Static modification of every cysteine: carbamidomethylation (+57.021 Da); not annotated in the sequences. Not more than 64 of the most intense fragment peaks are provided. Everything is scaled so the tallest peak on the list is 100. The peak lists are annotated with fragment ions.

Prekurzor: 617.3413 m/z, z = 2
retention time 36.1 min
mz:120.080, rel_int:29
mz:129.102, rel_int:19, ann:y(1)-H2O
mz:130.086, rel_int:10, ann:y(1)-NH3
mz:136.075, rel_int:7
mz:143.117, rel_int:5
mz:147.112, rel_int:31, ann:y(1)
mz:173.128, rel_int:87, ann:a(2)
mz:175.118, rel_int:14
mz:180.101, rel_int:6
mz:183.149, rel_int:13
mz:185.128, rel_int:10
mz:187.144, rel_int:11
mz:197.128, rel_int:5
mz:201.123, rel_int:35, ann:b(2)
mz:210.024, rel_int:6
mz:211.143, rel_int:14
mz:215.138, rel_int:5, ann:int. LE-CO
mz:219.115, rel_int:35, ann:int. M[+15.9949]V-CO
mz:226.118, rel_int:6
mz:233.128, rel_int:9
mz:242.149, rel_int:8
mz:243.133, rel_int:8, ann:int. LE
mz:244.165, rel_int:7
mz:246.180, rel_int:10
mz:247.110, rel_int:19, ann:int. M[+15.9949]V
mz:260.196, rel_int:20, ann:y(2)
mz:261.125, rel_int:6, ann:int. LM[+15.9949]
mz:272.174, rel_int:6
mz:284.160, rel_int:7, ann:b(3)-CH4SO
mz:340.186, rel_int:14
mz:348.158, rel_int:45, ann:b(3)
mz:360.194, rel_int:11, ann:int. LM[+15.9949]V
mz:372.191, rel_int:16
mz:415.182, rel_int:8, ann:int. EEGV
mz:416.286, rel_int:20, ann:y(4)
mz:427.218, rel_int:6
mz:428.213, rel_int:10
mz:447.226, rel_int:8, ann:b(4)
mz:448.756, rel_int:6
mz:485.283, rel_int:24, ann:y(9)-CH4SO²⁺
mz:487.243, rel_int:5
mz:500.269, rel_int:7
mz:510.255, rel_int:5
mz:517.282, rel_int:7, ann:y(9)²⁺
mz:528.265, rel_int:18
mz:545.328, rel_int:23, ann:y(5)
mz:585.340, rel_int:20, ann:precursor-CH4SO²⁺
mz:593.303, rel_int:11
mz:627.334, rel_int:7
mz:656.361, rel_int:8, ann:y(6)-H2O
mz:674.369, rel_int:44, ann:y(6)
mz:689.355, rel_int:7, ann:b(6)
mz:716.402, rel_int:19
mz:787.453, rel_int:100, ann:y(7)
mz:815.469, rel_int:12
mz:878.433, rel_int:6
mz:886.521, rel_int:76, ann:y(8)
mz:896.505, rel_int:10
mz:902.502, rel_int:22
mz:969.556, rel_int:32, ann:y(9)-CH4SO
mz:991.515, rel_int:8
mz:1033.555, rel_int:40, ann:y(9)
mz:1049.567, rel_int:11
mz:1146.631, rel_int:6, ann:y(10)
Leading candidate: SLM[+15.9949]VLEEGVIK 0.99
Theoretical neutral mass: 1232.6686 Da
Cleavages seen: 9 of 10
Precursor neutral mass: 1232.668 Da

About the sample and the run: Proteins were cut into peptides with trypsin. Setup: Orbitrap Fusion Lumos, HCD.